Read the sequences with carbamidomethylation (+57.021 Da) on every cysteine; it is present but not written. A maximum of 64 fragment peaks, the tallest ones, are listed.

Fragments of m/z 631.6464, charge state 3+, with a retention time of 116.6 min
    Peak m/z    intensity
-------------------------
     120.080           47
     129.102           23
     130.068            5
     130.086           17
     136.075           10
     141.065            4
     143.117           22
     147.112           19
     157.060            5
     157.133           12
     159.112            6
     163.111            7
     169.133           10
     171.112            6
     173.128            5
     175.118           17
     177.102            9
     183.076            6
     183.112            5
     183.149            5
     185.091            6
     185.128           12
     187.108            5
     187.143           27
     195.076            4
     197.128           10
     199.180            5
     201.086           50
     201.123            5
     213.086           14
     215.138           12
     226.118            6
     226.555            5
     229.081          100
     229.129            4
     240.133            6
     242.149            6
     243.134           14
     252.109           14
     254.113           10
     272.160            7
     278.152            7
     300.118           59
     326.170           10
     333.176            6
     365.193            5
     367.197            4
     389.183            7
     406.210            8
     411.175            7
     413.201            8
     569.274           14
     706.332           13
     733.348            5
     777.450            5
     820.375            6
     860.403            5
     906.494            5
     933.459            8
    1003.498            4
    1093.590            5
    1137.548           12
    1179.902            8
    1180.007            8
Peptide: (+26)-SDALETLGFLNHYQMK
Estimated confidence: fairly confident, 85%
Modifications: an acetaldehyde adduct on the N-terminus
Monoisotopic mass: 1891.9138 Da
Mass error: +1.9 ppm
Bond coverage: 11 of 15
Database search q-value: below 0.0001
Precursor neutral mass: 1891.917 Da
Peak assignments: 147.112 y1; 278.152 y2; 406.210 y3; 569.274 y4; 706.332 y5; 820.375 y6; 933.459 y7; 1137.548 y9; 229.081 b2; 300.118 b3; 413.201 b4; 129.102 y1-H2O; 130.086 y1-NH3; 389.183 y3-NH3; 201.086 a2; 143.117 internal LG-CO; 157.133 internal AL-CO; 171.112 internal LG; 185.128 internal AL; 187.143 internal TL-CO; 197.128 internal TL-H2O; 215.138 internal TL; 243.134 internal LE; 252.109 internal NH; 272.160 internal TLG; 365.193 internal LNH; 120.080 F immonium; 136.075 Y immonium

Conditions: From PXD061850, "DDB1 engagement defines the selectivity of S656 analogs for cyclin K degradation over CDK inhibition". Organism: Homo sapiens. The protease used was trypsin. Spectra were acquired by HCD fragmentation; the instrument was Q Exactive HF.